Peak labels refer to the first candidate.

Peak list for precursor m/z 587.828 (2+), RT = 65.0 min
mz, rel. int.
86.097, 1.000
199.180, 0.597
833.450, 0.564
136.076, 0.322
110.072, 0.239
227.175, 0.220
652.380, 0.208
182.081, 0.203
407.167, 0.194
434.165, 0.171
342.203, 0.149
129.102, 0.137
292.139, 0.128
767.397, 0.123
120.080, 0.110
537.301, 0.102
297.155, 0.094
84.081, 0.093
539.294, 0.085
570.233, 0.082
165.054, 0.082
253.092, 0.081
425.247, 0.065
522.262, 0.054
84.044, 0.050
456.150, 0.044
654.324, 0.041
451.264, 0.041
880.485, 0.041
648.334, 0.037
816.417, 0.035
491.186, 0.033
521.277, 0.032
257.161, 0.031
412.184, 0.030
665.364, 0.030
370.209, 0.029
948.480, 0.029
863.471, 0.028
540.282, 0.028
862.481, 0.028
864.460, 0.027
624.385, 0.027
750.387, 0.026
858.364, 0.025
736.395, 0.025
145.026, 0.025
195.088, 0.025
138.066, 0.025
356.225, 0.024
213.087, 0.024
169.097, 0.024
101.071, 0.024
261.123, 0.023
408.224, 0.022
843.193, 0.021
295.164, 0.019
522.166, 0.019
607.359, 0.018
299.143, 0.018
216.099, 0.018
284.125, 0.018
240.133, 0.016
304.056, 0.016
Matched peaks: y_1 +Y at 182.081 | y_2 +L at 295.164 | y_4 +KN at 537.301 | y_5 +Q at 665.364 | y_6 +A at 736.395 | y_7 +P at 833.450 | y_8 +D at 948.480 | b_2 +LL at 227.175 | b_3 +D at 342.203 | b_8 at 880.485 | y_5-NH3 at 648.334 | y_7-NH3 at 816.417 | b_8-H2O at 862.481 | b_8-NH3 at 863.471 | a_2 at 199.180 | internal PA at 169.097 | internal DP at 213.087 | internal QK at 257.161 | internal DPA at 284.125 | internal PAQ at 297.155 | internal DPAQ at 412.184 | internal PAQK at 425.247 | internal PAQKN at 539.294 | internal PAQKNL at 652.380 | imm. Q-NH3 at 84.044 | imm. K-NH3 at 84.081 | imm. L/I at 86.097 | imm. Q at 101.071 | imm. Y at 136.076
Proposed sequence: LLDPAQKNLY - secure
Calculated mass: 1173.6394 Da | Share of listed intensity explained: 67% | Backbone bonds with an ion: 7 of 9 | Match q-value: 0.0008 | Order not shown by the fragments: K7-N8

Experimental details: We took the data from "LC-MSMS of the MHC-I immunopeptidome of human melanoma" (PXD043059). Species sampled: Homo sapiens. Recorded for this sample: extract: MHC class I immunoprecipitated peptides. Digestion protocol: none (no protease). The instrument was orbitrap.